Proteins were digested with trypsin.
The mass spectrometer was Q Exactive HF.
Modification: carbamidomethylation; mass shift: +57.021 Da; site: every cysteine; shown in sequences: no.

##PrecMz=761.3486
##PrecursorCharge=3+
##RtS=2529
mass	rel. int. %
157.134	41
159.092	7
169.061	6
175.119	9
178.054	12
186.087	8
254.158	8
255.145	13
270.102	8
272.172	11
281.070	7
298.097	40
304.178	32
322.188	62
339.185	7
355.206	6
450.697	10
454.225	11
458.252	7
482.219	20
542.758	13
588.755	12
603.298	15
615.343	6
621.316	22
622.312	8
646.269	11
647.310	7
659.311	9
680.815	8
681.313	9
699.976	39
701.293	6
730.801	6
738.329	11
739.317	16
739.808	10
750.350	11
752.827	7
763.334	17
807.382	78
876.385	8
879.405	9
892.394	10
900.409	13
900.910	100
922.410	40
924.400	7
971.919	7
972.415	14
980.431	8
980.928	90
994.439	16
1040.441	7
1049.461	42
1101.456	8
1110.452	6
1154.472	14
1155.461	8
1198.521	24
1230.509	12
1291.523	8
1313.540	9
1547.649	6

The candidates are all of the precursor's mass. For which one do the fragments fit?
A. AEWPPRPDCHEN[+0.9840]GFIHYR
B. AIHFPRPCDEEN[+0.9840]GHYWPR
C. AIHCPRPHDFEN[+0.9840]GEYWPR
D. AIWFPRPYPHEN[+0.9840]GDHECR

The answer is C. b and y ions that find a matching peak: 3 for A, 7 for B, 18 for C and 2 for D.

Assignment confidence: 99%
Peak identities:
y1: 175.119
y2: 272.172
y3: 458.252
y4: 621.316
y5: 750.350
y6: 807.382
y7: 922.410
y9: 1198.521
y10: 1313.540
y12: 1547.649
y14++: 900.910
y15++: 980.928
y16++: 1049.461
y16+++: 699.976
b3: 322.188
b4: 482.219
b9++: 542.758
b11++: 680.815
b12++: 738.329
y2-NH3: 255.145
y14-NH3++: 892.394
y15-H2O++: 971.919
y15-NH3++: 972.415
y16-H2O++: 1040.441
b3-H2O: 304.178
a2: 157.134
a4: 454.225
internal HC-CO: 270.102
internal HC: 298.097
internal PRPHD: 603.298
Imm-W: 159.092
b11++ isotope: 681.313